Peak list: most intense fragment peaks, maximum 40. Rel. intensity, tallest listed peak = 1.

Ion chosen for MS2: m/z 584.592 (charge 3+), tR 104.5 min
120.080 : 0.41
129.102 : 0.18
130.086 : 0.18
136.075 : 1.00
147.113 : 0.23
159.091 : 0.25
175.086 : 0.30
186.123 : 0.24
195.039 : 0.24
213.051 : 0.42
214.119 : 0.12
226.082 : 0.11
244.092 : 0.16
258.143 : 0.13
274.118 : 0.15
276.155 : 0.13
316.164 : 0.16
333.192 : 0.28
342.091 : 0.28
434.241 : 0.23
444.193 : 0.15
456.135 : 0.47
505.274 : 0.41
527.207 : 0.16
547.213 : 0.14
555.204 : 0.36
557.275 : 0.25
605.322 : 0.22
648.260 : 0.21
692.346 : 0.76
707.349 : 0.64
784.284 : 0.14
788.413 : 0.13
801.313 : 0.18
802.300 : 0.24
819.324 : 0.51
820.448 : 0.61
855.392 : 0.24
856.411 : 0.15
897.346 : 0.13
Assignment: DN[-17.0265]ENVVNEYSSELEK, 70%
Neutral mass: 1750.754 Da
Explained peaks: y1-H2O 129.102, y1-NH3 130.086, immonium Y 136.075, y1 147.113, NV-CO internal 186.123, b2-H2O 195.039, b2 213.051, NV internal 214.119, EN-H2O internal 226.082, EN internal 244.092, y2-H2O 258.143, y2 276.155, b3 342.091, b4 456.135, a5 527.207, b5 555.204, y6 692.346

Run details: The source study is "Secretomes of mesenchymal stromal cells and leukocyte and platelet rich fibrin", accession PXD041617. The sample was obtained from Homo sapiens. Protease for the digest: trypsin. For these measurements the instrument was LTQ Orbitrap Elite and fragmentation was done by HCD.